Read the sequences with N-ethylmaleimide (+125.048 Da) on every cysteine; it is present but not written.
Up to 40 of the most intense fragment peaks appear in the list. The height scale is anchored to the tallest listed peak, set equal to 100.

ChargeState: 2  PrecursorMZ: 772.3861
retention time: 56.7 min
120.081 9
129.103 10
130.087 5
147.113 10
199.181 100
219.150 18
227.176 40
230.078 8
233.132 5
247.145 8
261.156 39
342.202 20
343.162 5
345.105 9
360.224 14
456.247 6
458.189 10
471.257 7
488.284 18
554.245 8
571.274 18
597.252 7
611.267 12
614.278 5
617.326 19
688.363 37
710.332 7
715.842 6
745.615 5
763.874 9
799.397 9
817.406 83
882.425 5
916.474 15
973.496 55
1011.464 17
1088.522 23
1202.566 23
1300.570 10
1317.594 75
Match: LLDNDGVEAEQVNK (secure)
PTMs: none
Calculated mass: 1542.7526 Da
Precursor error: +3.3 ppm
Share of listed intensity explained: 90%
Backbone bonds with an ion: 13 of 13
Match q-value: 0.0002
Taxon: Drosophila melanogaster
Neutral mass: 1542.758 Da
Explained peaks:
129.103 y1-H2O
130.087 y1-NH3
147.113 y1
199.181 a2
227.176 b2
230.078 int. DN
261.156 y2
342.202 b3
343.162 int. LDN
345.105 int. DND
360.224 y3
456.247 b4
458.189 int. LDND
471.257 y4-NH3
488.284 y4
554.245 b5-NH3
571.274 b5
611.267 b6-NH3
617.326 y5
688.363 y6
710.332 b7-NH3
715.842 y13²⁺
763.874 p-NH3²⁺
799.397 y7-H2O
817.406 y7
916.474 y8
973.496 y9
1088.522 y10
1202.566 y11
1300.570 y12-NH3
1317.594 y12

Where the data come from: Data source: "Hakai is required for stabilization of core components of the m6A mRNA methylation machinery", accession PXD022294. Organism(s): Drosophila melanogaster. Recorded for this sample: strain: S2R+; material: cells; silac mix: Hakai knockdown (heavy) vs lacZ control knockdown (light), forward. The peptides result from digestion with trypsin. Fragment spectra were generated by HCD and measured on Q Exactive Plus.